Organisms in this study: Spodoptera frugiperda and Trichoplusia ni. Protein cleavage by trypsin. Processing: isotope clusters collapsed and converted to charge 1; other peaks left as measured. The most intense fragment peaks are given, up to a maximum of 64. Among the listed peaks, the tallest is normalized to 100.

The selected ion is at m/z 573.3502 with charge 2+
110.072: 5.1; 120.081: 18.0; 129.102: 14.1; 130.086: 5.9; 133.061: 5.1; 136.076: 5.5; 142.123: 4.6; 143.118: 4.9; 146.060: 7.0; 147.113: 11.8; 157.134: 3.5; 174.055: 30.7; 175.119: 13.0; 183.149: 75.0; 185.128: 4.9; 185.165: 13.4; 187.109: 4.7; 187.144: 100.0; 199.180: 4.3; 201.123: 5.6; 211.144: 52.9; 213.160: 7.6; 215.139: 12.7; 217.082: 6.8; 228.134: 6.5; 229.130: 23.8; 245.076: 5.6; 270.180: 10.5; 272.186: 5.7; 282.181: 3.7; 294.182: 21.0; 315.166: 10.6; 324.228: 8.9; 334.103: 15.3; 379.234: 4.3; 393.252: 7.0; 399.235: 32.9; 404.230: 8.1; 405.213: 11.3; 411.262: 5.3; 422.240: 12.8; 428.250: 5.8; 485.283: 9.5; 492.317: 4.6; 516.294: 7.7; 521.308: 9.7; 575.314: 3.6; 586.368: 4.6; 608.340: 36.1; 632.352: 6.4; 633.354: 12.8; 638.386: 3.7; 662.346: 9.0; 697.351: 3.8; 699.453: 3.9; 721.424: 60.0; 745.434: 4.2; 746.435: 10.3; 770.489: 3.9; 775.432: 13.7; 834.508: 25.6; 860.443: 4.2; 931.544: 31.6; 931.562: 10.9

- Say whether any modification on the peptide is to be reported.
  No.

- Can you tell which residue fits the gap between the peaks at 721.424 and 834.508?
  Gap: 113.084 | Match: leucine or isoleucine (L/I) | Residue mass: 113.084

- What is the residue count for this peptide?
  The peptide is 10 residues long.

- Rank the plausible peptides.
  TIPLISVQFK [very high]

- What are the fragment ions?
  y1 147.113, y2 294.182, y3 422.240, y4 521.308, y5 608.340, y6 721.424, y7 834.508, y8 931.562, b2 215.139, y1-H2O 129.102, y1-NH3 130.086, y3-H2O 404.230, y3-NH3 405.213, a2 187.144, internal-SVQ 315.166, internal-IPL 324.228, internal-PLIS 411.262, internal-ISVQ 428.250, internal-PLISVQ 638.386, Imm-F 120.081